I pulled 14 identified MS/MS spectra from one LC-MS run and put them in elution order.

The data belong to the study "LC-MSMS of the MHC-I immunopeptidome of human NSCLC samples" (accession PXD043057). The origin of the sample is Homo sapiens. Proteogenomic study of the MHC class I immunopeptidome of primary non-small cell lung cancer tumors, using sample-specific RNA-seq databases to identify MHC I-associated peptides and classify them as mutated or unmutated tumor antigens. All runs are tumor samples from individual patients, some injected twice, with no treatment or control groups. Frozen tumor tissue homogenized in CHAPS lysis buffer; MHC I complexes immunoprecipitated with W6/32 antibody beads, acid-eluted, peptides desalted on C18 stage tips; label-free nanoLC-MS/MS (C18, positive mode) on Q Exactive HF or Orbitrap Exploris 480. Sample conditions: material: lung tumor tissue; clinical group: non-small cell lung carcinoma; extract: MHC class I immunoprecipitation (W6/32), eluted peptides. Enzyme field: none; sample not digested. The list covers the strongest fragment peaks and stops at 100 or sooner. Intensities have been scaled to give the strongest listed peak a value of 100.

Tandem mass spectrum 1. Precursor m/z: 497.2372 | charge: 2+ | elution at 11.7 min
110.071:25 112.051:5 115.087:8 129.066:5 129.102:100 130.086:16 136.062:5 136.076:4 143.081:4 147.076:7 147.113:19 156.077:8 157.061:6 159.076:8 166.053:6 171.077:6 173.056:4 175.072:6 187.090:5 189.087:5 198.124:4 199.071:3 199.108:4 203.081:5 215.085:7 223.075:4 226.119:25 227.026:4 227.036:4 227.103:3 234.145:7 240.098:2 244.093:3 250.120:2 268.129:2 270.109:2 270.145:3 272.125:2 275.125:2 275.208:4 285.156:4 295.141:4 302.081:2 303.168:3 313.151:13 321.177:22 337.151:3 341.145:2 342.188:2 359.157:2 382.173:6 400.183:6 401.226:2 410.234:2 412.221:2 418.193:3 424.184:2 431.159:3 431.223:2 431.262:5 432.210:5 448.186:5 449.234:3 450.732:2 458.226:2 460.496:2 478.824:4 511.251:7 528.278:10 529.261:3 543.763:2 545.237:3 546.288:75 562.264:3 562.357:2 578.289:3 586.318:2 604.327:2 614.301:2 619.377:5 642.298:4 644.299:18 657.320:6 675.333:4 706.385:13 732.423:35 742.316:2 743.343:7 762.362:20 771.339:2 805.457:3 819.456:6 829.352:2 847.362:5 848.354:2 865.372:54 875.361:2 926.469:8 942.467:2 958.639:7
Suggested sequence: KCSEPQSSK
Conf.: 99%
Source protein: Interleukin-32 (IL32, P24001)
Residues whose order the peaks leave open: none
Peak assignments: y1 = 147.11, y2 = 234.15, y3 = 321.18, y4 = 449.23, y5 = 546.29, y6 = 675.33, y7 = 762.36, y8 = 865.37, b4 = 448.19, b5 = 545.24, b6²⁺ = 337.15, b8 = 847.36, b8²⁺ = 424.18, y1-H2O = 129.10, y1-NH3 = 130.09, y3-H2O = 303.17, y4-H2O = 431.22, y4-NH3 = 432.21, y5-H2O = 528.28, y5-NH3 = 529.26, y6-H2O = 657.32, b2-NH3 = 215.09, b4-NH3 = 431.16, b7-H2O = 742.32, b8-H2O = 829.35, int. PQS-H2O = 295.14, int. PQS = 313.15, int. PQSS = 400.18

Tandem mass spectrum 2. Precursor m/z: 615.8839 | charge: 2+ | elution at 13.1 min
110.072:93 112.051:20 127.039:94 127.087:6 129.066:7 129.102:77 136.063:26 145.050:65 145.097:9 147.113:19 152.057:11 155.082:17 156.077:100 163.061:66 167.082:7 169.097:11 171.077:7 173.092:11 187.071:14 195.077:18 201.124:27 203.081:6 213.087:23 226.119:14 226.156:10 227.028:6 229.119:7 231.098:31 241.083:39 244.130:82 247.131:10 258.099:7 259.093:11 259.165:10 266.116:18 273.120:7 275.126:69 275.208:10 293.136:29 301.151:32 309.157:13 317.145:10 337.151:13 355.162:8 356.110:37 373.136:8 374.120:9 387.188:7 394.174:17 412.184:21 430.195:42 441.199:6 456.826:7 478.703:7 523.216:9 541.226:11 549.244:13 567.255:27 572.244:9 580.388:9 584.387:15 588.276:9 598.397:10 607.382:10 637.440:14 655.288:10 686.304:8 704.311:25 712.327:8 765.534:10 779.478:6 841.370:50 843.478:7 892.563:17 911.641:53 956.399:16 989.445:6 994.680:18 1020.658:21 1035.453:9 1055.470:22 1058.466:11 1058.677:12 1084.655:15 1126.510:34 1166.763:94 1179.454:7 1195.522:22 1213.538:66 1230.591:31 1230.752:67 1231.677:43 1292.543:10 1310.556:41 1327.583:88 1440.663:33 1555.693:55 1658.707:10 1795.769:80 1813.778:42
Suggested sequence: ATM(ox)PKKGILKK
Conf.: 90%
Source protein: NUAK family SNF1-like kinase 1 (NUAK1, O60285)
Residues whose order the peaks leave open: A1-T2, P4-I8
Peak assignments: y1 = 147.11, y2 = 275.21, y8 = 911.64, y9 = 1058.68, b2 = 173.09, b8 = 843.48, b10 = 1084.66, y1-H2O = 129.10, y9-CH4SO = 994.68, b2-H2O = 155.08, b8-CH4SO = 779.48, b9-CH4SO = 892.56, b10-CH4SO = 1020.66, a2 = 145.10

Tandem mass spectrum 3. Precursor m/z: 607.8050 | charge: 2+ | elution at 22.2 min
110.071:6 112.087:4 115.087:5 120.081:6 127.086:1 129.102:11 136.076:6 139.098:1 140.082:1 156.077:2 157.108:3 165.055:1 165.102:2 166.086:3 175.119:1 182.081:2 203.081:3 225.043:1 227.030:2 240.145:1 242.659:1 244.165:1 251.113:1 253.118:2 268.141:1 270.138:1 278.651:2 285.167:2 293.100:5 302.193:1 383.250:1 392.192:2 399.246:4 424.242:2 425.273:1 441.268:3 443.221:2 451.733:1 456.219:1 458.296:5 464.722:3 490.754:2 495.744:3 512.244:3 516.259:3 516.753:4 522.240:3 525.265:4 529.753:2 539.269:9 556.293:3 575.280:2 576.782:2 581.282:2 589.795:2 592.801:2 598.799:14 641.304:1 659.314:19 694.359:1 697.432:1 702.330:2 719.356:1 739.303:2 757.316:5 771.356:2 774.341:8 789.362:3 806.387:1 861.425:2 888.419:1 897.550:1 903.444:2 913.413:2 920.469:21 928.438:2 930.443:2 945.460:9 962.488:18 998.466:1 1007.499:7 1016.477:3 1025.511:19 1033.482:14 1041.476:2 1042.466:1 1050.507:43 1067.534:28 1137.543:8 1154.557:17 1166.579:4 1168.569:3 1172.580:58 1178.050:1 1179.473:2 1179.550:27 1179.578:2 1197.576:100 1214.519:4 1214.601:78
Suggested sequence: RQRDYSRSF
Conf.: 99%
Source protein: FERM domain-containing protein 4B (FRMD4B, Q9Y2L6)
Residues whose order the peaks leave open: none
Peak assignments: y1 = 166.09, y2 = 253.12, y5 = 659.31, y6 = 774.34, y7 = 930.44, y8²⁺ = 529.75, b2 = 285.17, b3 = 441.27, b4 = 556.29, b4²⁺ = 278.65, b5 = 719.36, b6 = 806.39, b7 = 962.49, b8²⁺ = 525.27, y3-NH3 = 392.19, y5-H2O = 641.30, y6-NH3 = 757.32, y7-NH3 = 913.41, y8-NH3 = 1041.48, b2-NH3 = 268.14, b3-NH3 = 424.24, b4-NH3 = 539.27, b4-NH3²⁺ = 270.14, b5-NH3 = 702.33, b6-NH3 = 789.36, b7-NH3 = 945.46, b8-H2O²⁺ = 516.26, b8-NH3²⁺ = 516.75, prec-H2O²⁺ = 598.80, prec = 1214.60, R-NH3 immonium = 112.09, F immonium = 120.08, Y immonium = 136.08

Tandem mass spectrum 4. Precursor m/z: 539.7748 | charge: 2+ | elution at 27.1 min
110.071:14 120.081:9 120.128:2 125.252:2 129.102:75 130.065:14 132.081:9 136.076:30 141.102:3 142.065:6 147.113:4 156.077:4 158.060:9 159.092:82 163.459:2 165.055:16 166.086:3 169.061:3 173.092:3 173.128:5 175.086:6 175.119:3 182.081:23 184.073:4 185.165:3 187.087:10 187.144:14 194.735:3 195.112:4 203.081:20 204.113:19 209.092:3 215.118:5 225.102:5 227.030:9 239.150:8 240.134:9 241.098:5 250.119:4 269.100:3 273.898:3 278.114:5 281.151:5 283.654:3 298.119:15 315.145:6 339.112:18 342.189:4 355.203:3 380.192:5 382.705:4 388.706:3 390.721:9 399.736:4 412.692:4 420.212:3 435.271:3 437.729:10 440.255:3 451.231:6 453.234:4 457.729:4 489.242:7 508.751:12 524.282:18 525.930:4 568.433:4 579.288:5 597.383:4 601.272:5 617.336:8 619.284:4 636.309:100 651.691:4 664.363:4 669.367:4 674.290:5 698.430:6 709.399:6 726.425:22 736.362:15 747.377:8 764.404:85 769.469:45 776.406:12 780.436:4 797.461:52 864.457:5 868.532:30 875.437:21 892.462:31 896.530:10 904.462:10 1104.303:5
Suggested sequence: WQKGQREF
Conf.: 99%
Source protein: Secreted frizzled-related protein 2 (SFRP2, Q96HF1)
Residues whose order the peaks leave open: R6-E7
Peak assignments: y1 = 166.09, y3 = 451.23, y4 = 579.29, y5 = 636.31, y6 = 764.40, y6²⁺ = 382.71, y7 = 892.46, b2 = 315.15, y5-NH3 = 619.28, y6-NH3 = 747.38, y7-NH3 = 875.44, y7-H2O²⁺ = 437.73, b2-NH3 = 298.12, int. GQR = 342.19, F immonium = 120.08, W immonium = 159.09
Likely also present: KARIQEAVY, charge 2, m/z 539.31; its peaks: y1 = 182.08, y2 = 281.15, b5 = 597.38, b6 = 726.43, b7 = 797.46, b8 = 896.53

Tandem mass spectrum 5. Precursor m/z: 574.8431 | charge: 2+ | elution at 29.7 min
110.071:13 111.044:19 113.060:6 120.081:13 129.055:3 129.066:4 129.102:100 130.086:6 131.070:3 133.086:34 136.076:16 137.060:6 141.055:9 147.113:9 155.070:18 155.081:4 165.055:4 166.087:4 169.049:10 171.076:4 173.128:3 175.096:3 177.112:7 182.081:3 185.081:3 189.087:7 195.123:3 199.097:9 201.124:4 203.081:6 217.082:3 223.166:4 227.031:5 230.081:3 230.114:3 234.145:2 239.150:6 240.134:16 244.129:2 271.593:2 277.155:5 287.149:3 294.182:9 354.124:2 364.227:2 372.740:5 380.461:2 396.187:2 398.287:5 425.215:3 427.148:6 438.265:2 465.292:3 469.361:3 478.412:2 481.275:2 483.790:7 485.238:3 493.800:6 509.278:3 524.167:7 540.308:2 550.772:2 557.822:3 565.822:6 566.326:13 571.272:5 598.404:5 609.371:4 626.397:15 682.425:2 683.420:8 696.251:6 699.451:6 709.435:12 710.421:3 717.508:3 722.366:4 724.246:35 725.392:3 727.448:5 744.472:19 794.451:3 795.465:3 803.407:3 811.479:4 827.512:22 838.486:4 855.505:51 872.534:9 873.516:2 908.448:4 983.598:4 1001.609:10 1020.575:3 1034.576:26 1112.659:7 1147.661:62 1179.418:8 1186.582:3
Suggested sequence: KLRVETQKF
Conf.: 99%
Source protein: Formin-binding protein 1 (FNBP1, Q96RU3)
Residues whose order the peaks leave open: L2-R3, V4-E5
Peak assignments: y1 = 166.09, y2 = 294.18, y8 = 1020.58, b3 = 398.29, b5 = 626.40, b6 = 727.45, b6²⁺ = 364.23, b7 = 855.51, b8 = 983.60, y2-NH3 = 277.16, b5-NH3 = 609.37, b6-H2O = 709.44, b6-NH3 = 710.42, b7-NH3 = 838.49, b8-NH3²⁺ = 483.79, a5 = 598.40, a6 = 699.45, a7 = 827.51, prec-NH3²⁺ = 566.33, F immonium = 120.08

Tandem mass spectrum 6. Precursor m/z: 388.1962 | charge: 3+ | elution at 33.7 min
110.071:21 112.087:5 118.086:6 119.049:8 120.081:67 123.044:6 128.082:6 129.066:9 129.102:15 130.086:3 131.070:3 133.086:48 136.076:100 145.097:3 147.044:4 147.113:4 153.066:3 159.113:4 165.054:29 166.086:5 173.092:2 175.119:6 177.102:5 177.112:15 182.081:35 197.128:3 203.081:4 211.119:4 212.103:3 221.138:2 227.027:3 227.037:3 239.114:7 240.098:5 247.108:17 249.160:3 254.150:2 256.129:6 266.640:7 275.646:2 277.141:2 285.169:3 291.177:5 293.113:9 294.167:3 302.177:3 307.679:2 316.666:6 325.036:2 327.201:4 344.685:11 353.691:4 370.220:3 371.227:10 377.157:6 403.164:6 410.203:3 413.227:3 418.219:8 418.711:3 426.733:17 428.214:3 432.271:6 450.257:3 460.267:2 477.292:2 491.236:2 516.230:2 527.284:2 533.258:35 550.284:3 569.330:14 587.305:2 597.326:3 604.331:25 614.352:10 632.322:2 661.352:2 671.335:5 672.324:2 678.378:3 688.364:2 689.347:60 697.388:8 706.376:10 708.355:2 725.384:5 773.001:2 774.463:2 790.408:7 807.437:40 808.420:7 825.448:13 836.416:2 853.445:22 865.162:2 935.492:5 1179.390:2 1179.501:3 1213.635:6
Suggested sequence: QQHRVGFQY
Conf.: 99%
Source protein: YLP motif-containing protein 1 (YLPM1, P49750)
Residues whose order the peaks leave open: Q1-R4, V5-G6
Peak assignments: y1 = 182.08, b4 = 550.28, b4²⁺ = 275.65, b6 = 706.38, b6²⁺ = 353.69, b7 = 853.45, y2-NH3 = 293.11, b2-H2O = 239.11, b2-NH3 = 240.10, b3-NH3 = 377.16, b4-NH3 = 533.26, b4-H2O²⁺ = 266.64, b5-NH3 = 632.32, b5-NH3²⁺ = 316.67, b6-H2O = 688.36, b6-NH3 = 689.35, b6-H2O²⁺ = 344.69, b7-NH3 = 836.42, b7-H2O²⁺ = 418.22, b7-NH3²⁺ = 418.71, a6 = 678.38, a7 = 825.45, int. HR = 294.17, int. HRVG = 450.26, int. RVGF = 460.27, H immonium = 110.07, R-NH3 immonium = 112.09, F immonium = 120.08, Y immonium = 136.08

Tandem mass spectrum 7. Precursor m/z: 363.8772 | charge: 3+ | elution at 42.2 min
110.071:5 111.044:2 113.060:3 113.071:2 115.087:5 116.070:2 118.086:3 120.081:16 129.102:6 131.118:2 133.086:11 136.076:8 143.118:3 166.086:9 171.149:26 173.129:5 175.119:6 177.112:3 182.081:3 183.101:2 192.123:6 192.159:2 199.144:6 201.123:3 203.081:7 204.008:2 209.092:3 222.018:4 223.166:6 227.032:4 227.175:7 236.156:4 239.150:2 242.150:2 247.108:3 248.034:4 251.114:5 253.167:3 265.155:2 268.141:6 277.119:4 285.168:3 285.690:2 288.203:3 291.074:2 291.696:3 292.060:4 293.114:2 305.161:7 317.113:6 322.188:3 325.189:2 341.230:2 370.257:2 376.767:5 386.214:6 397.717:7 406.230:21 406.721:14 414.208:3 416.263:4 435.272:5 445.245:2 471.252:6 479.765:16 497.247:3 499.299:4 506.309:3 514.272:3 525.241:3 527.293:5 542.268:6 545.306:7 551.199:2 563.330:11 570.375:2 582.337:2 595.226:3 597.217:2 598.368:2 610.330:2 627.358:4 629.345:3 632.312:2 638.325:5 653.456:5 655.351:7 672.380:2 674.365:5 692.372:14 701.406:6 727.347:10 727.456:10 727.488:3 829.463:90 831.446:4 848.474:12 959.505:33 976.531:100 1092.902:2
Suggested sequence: IQREGALRF
Conf.: 99%
Source protein: SH2B adapter protein 2 (SH2B2, O14492)
Residues whose order the peaks leave open: none
Peak assignments: y1 = 166.09, y2 = 322.19, y3 = 435.27, y4 = 506.31, y5 = 563.33, y6 = 692.37, y7 = 848.47, y8 = 976.53, b2 = 242.15, b4 = 527.29, b6 = 655.35, y2-NH3 = 305.16, y6-H2O = 674.37, y7-NH3 = 831.45, y8-NH3 = 959.51, y8-H2O²⁺ = 479.77, b6-NH3 = 638.33, a3 = 370.26, a4 = 499.30, a6 = 627.36, int. ALR = 341.23, int. QRE = 414.21, F immonium = 120.08

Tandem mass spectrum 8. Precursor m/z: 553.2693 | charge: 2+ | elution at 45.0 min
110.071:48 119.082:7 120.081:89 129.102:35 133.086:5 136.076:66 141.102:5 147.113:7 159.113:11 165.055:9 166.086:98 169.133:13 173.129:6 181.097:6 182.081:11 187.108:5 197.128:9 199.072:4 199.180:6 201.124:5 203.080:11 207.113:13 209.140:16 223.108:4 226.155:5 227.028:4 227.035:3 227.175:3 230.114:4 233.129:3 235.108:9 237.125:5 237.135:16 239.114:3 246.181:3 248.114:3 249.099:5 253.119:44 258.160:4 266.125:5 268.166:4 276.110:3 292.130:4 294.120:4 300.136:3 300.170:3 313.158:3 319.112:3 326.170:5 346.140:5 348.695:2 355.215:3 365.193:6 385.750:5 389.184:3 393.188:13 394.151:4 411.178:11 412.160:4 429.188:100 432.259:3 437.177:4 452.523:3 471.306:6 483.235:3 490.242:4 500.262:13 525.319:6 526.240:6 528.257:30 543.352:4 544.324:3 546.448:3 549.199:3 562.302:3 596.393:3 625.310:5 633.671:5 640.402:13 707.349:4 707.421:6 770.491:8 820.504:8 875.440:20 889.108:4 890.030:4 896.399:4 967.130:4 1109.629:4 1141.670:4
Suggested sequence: YQHVPVESF
Conf.: 99%
Source protein: NBAS subunit of NRZ tethering complex (NBAS, A2RRP1)
Residues whose order the peaks leave open: Y1-Q2, V6-E7
Peak assignments: y1 = 166.09, y2 = 253.12, b2 = 292.13, b3 = 429.19, b4 = 528.26, b5 = 625.31, b5²⁺ = 313.16, y2-H2O = 235.11, b3-H2O = 411.18, b3-NH3 = 412.16, b6-NH3 = 707.35, a4 = 500.26, int. VP-CO = 169.13, int. VP = 197.13, int. HV-CO = 209.14, int. HV = 237.14, int. QH = 266.13, int. PVE = 326.17, int. QHV = 365.19, H immonium = 110.07, F immonium = 120.08, Y immonium = 136.08

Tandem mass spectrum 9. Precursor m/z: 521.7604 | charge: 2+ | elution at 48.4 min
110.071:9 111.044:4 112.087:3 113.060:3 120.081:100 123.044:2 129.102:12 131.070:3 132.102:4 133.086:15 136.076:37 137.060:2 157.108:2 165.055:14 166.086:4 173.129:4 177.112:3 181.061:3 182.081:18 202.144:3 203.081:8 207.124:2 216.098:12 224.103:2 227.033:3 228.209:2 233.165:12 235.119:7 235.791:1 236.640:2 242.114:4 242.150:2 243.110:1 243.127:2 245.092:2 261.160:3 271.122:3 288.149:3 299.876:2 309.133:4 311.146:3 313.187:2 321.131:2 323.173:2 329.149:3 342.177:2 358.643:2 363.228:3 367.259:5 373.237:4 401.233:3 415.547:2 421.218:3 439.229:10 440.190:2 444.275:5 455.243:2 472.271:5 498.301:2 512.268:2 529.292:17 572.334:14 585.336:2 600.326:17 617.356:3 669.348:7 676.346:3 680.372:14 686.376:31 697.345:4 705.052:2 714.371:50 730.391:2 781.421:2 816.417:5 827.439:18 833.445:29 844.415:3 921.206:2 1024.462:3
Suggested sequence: RMIAGANFY
Conf.: 99%
Source protein: Bifunctional 3'-phosphoadenosine 5'-phosphosulfate synthase 2 (PAPSS2, O95340)
Residues whose order the peaks leave open: R1-M2
Peak assignments: y1 = 182.08, y2 = 329.15, b2 = 288.15, b3 = 401.23, b4 = 472.27, b4²⁺ = 236.64, b5 = 529.29, b6 = 600.33, b7 = 714.37, b2-NH3 = 271.12, b4-NH3 = 455.24, b5-NH3 = 512.27, b7-NH3 = 697.35, b8-NH3 = 844.42, a3 = 373.24, a4 = 444.28, a6 = 572.33, a7 = 686.38, int. IAG = 242.15, int. GAN = 243.11, int. IAGA = 313.19, R-NH3 immonium = 112.09, F immonium = 120.08, Y immonium = 136.08

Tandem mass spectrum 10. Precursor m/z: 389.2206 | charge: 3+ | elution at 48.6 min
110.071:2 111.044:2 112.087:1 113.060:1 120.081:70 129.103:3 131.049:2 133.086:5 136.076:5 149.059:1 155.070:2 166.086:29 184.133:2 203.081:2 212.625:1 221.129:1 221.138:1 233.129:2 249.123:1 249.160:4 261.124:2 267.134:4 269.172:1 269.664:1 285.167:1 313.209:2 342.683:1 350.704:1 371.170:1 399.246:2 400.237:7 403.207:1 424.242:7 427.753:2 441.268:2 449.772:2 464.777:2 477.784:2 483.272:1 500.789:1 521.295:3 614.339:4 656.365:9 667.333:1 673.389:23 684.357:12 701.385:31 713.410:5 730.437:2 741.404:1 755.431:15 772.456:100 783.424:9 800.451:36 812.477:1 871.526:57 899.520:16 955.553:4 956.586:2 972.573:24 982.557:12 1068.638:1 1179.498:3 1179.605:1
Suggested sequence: RQRPYVVTF
Conf.: 99%
Source protein: Signal recognition particle receptor subunit alpha (SRPRA, P08240)
Residues whose order the peaks leave open: R1-Q2
Peak assignments: y1 = 166.09, y2 = 267.13, b2 = 285.17, b3 = 441.27, b3²⁺ = 221.14, b4²⁺ = 269.66, b5 = 701.39, b6 = 800.45, b7 = 899.52, b8²⁺ = 500.79, y2-H2O = 249.12, b3-NH3 = 424.24, b3-NH3²⁺ = 212.63, b4-NH3 = 521.30, b5-NH3 = 684.36, b5-NH3²⁺ = 342.68, b6-NH3 = 783.42, b8-H2O = 982.56, a5 = 673.39, a6 = 772.46, a7 = 871.53, int. PY-CO = 233.13, int. PY = 261.12, R-NH3 immonium = 112.09, F immonium = 120.08, Y immonium = 136.08

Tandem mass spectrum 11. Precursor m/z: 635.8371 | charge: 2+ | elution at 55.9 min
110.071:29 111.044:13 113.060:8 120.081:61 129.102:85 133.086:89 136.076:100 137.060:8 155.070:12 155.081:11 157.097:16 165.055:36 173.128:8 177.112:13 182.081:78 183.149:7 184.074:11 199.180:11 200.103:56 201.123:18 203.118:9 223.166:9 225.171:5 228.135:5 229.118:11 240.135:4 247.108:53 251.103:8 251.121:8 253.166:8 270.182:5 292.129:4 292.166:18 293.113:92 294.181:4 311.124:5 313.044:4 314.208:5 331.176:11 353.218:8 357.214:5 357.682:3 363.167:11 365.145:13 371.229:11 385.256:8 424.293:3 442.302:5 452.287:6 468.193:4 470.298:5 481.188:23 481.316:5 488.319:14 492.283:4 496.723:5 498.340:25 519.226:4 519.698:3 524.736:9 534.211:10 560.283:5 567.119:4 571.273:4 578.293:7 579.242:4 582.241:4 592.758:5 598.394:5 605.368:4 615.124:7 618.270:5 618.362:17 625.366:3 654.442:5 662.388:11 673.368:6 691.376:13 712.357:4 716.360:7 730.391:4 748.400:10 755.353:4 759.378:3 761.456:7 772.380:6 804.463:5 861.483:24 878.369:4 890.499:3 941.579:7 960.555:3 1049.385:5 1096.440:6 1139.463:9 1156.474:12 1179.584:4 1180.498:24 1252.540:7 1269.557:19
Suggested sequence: AQYKSLIGVEY
Conf.: 99%
Source protein: Bifunctional glutamate/proline--tRNA ligase (EPRS1, P07814)
Residues whose order the peaks leave open: A1-Q2, K4-S5
Peak assignments: y1 = 182.08, y2 = 311.12, b2 = 200.10, b3 = 363.17, b5 = 578.29, b6 = 691.38, b7 = 804.46, b8 = 861.48, b9 = 960.56, y2-H2O = 293.11, y8-H2O = 890.50, b5-H2O = 560.28, b6-H2O = 673.37, int. IGV = 270.18, int. SLI = 314.21, int. SLIG = 371.23, int. KSLI = 442.30, int. YKSL = 492.28, Y immonium = 136.08

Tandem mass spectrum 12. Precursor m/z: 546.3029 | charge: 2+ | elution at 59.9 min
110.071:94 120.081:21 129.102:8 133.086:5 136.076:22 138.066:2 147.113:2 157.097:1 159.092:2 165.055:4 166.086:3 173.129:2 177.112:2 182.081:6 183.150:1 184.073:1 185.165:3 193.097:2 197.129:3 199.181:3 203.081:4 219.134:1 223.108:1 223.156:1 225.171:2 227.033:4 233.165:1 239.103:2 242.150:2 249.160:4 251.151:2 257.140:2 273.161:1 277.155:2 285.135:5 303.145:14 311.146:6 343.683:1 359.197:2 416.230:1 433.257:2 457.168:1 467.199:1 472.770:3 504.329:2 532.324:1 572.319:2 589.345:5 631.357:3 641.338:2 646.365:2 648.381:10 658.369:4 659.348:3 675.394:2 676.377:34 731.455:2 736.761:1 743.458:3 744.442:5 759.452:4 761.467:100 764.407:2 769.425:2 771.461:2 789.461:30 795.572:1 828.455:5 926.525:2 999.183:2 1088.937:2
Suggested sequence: RLYVGSLHF
Conf.: 99%
Residues whose order the peaks leave open: R1-Y3
Peak assignments: y1 = 166.09, y2 = 303.15, y3 = 416.23, y6 = 659.35, b3 = 433.26, b4 = 532.32, b5 = 589.35, b6 = 676.38, b7 = 789.46, b8 = 926.53, y2-H2O = 285.14, y6-H2O = 641.34, b5-NH3 = 572.32, b6-H2O = 658.37, a4 = 504.33, a6 = 648.38, a7 = 761.47, int. VG-CO = 129.10, int. VG = 157.10, int. LH-CO = 223.16, int. LY-CO = 249.16, int. LH = 251.15, int. LY = 277.16, H immonium = 110.07, F immonium = 120.08, Y immonium = 136.08

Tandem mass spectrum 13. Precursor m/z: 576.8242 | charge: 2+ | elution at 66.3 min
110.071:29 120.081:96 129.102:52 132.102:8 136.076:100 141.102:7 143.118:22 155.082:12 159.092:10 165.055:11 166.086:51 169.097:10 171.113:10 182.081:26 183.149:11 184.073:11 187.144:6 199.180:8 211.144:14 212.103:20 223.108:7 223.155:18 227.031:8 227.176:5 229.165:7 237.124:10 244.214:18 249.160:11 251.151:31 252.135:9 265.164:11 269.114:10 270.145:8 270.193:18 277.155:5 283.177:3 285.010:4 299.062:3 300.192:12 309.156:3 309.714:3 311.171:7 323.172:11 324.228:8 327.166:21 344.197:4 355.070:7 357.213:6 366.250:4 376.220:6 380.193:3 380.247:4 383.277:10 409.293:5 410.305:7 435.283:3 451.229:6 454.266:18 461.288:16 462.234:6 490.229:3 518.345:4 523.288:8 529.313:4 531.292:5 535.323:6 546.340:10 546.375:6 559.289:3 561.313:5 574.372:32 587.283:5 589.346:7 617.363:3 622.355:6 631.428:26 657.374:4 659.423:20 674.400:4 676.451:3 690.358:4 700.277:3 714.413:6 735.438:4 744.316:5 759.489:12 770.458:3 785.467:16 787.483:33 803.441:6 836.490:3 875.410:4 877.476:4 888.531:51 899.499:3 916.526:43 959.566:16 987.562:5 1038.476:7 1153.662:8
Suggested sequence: LLRYLQEAF
Conf.: 99%
Source protein: Protein unc-13 homolog D (UNC13D, Q70J99)
Residues whose order the peaks leave open: none
Peak assignments: y1 = 166.09, y2 = 237.12, b2 = 227.18, b3 = 383.28, b4 = 546.34, b5 = 659.42, b6 = 787.48, b7 = 916.53, b8 = 987.56, b3-NH3 = 366.25, b4-NH3 = 529.31, b6-NH3 = 770.46, b7-NH3 = 899.50, a2 = 199.18, a4 = 518.35, a5 = 631.43, a6 = 759.49, a7 = 888.53, a8 = 959.57, int. RYLQ = 561.31, F immonium = 120.08, Y immonium = 136.08

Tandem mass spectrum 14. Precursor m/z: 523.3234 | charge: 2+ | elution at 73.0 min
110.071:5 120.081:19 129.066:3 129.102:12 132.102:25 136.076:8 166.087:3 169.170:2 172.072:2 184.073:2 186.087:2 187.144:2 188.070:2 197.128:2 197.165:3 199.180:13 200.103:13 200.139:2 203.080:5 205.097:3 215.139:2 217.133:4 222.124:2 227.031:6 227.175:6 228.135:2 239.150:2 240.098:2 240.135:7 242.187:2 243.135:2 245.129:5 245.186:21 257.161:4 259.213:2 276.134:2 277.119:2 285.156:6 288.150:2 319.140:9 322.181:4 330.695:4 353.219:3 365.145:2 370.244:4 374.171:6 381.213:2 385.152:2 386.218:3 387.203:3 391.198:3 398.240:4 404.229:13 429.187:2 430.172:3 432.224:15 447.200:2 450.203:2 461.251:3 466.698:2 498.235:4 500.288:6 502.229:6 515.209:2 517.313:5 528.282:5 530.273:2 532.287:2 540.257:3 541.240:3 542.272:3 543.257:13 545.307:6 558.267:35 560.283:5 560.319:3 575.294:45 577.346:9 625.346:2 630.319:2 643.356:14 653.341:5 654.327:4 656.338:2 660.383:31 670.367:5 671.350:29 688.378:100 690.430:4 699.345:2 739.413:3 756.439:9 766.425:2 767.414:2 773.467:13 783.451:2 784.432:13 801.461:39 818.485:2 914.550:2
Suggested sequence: KQFGNILIL
Conf.: 99%
Source protein: Spermine synthase (SMS, P52788)
Residues whose order the peaks leave open: K1-Q2
Peak assignments: y1 = 132.10, y2 = 245.19, b2 = 257.16, b3 = 404.23, b4 = 461.25, b5 = 575.29, b5²⁺ = 288.15, b6 = 688.38, b7 = 801.46, b8 = 914.55, y2-H2O = 227.18, b2-H2O = 239.15, b2-NH3 = 240.14, b3-H2O = 386.22, b3-NH3 = 387.20, b4-H2O²⁺ = 222.12, b5-NH3 = 558.27, b6-H2O = 670.37, b6-NH3 = 671.35, b7-H2O = 783.45, b7-NH3 = 784.43, a6 = 660.38, a7 = 773.47, int. GN = 172.07, int. NI-CO = 200.14, int. FG = 205.10, int. NI = 228.14, int. QF = 276.13, int. GNI = 285.16, int. FGN = 319.14, int. GNIL = 398.24, int. FGNI = 432.22, int. QFGN = 447.20, F immonium = 120.08